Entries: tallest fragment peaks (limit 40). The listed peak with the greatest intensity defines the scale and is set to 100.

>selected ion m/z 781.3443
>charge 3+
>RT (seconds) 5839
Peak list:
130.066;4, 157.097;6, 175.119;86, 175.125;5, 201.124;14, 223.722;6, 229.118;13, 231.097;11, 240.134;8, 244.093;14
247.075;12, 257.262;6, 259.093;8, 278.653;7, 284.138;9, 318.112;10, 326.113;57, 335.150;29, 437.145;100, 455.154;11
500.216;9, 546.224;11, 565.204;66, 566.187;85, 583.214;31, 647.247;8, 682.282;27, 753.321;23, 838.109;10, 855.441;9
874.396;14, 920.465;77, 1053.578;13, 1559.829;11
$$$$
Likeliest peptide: MDADLSQLQTEVEEAVQEC(triox)R
P(correct): 90%
Could also be: none
Modifications: trioxidation on C19
Formula: C92H152N26O41S2
Monoisotopic mass: 2341.0050 Da
Mass error: +2.6 ppm
Explained intensity: 71%
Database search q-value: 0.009
Source protein: Myosin-7 (Myh7, Q91Z83)
Protein's organism: Mus musculus
Observed mass: 2341.011 Da
Annotation:
y1+	175.119
int. LS	201.124
int. DL	229.118
int. TE	231.097
b2+	247.075
int. EE	259.093
b3+	318.112
y2+	326.113
y3-H2O+	437.145
y3+	455.154
b5+	546.224
y4-H2O+	565.204
y4-NH3+	566.187
y4+	583.214
y5+	682.282
y6+	753.321
b8+	874.396

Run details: The sample was sourced from Mus musculus. The sample: material: soleus muscle fiber sarcoplasm, laser-microdissected; extract: tryptic digest. The peptides come from proteins digested with trypsin. Source instrument: Q Exactive.